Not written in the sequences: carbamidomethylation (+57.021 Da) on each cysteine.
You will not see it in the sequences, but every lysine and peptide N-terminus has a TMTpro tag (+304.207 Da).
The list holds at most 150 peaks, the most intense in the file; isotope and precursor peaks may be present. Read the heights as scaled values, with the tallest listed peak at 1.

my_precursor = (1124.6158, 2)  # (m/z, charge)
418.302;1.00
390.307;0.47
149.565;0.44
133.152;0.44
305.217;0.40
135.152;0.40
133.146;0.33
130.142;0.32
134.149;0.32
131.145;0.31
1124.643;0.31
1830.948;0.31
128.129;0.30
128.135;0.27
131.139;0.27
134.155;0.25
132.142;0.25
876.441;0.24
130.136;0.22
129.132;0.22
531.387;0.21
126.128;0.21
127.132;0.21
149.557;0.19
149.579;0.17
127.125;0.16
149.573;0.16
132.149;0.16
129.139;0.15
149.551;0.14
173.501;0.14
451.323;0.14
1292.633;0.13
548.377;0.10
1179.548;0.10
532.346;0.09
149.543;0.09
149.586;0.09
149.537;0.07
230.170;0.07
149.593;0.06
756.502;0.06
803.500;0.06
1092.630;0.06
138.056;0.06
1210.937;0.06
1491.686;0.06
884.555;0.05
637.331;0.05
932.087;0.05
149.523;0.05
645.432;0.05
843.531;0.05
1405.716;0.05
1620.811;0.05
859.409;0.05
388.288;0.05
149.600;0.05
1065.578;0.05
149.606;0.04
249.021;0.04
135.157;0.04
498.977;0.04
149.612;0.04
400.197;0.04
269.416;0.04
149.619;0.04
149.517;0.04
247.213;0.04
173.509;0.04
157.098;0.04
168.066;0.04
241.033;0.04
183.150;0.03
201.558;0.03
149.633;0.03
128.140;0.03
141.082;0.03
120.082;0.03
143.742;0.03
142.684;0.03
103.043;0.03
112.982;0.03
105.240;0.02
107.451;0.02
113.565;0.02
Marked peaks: 876.441 [y7]; 1179.548 [y10]; 1292.633 [y11]; 1405.716 [y12]; 1620.811 [y14]; 1830.948 [y16]; 418.302 [b1]; 843.531 [b5]; 400.197 [y3-NH3]; 859.409 [y7-NH3]; 390.307 [a1]; 305.217 [intact tag]; 126.128 [reporter ion]; 127.125 [reporter ion]; 127.132 [reporter ion]; 128.129 [reporter ion]; 128.135 [reporter ion]; 128.140 [reporter ion]; 129.132 [reporter ion]; 129.139 [reporter ion]; 130.136 [reporter ion]; 130.142 [reporter ion]; 131.139 [reporter ion]; 131.145 [reporter ion]; 132.142 [reporter ion]; 132.149 [reporter ion]; 133.146 [reporter ion]; 133.152 [reporter ion]; 134.149 [reporter ion]; 134.155 [reporter ion]; 135.152 [reporter ion]; 135.157 [reporter ion]
Top hit: IPLSQLLTSDNMTINQR
P(correct): 0.90
Elemental formula: C90[13C]7H167N25[15N]2O31S; Mass error: -2.1 ppm; Species: Mus musculus; Precursor neutral mass: 2247.217 Da

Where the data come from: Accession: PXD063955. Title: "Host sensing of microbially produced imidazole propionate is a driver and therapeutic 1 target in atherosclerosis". This one is from Mus musculus. The proteins were cleaved with trypsin. Peptides were fragmented with HCD and the spectra were recorded on Orbitrap Fusion.